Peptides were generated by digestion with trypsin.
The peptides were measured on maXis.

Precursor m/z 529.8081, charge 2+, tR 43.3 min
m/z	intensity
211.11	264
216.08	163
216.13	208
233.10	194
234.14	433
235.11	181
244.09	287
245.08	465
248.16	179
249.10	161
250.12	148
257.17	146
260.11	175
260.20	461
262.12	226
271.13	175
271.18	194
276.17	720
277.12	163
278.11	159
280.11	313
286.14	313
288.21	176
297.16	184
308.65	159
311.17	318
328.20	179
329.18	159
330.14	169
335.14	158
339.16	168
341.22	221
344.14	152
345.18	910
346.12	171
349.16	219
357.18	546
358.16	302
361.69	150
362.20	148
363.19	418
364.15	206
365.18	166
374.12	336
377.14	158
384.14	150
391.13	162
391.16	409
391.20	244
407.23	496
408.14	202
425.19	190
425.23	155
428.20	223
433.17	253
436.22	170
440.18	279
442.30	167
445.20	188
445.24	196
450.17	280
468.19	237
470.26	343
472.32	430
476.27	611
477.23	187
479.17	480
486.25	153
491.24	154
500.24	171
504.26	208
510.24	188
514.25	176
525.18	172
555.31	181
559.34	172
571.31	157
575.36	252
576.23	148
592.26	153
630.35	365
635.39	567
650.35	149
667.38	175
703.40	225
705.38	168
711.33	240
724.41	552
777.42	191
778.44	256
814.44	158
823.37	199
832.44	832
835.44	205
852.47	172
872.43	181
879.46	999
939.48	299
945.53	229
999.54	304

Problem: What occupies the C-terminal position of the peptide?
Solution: Lysine, K.

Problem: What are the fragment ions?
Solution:
234.14 → y2
363.19 → y3
476.27 → y4
703.40 → y6
832.44 → y7
945.53 → y8
470.26 → b4
216.13 → y2-H2O
345.18 → y3-H2O
814.44 → y7-H2O

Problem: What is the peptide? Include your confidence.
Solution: LIENLLESK (almost certain)

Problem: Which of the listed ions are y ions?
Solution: y2, y3, y4, y6, y7 and y8.

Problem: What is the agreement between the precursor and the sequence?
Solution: Calculated m/z 529.8082 implies an error of -0.3 ppm.

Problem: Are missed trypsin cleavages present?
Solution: None present.